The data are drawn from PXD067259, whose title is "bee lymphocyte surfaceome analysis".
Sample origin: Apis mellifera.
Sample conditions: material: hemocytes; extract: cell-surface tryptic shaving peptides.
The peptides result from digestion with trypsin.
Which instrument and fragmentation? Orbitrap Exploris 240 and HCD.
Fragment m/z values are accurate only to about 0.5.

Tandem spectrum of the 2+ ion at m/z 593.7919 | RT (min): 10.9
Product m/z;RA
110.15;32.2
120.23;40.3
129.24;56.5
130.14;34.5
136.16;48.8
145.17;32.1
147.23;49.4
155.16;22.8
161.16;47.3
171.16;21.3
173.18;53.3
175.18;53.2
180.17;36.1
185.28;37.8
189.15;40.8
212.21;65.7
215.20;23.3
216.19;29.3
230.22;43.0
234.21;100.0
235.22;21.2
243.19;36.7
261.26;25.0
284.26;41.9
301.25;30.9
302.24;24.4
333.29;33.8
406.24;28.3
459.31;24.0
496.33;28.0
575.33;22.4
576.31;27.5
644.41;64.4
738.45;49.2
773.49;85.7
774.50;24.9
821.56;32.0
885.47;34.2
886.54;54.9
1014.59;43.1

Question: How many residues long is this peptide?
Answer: It contains 10 residues.

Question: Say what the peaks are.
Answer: y(1)+ +K = 147.23, y(2)+ +S = 234.21, y(3)+ +V = 333.29, y(4)+ +Y = 496.33, y(6)+ +NQ = 738.45, y(7)+ +M[Oxidation] = 885.47, b(2)+ +TS = 189.15, b(3)+ +L = 302.24, y(1)-H2O+ = 129.24, y(2)-H2O+ = 216.19, b(2)-H2O+ = 171.16, b(3)-H2O+ = 284.26, a(2)+ = 161.16, immonium Y = 136.16

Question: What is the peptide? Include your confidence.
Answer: TSLM[Oxidation]NQYVSK
ID confidence: high

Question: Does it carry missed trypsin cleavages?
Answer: Zero.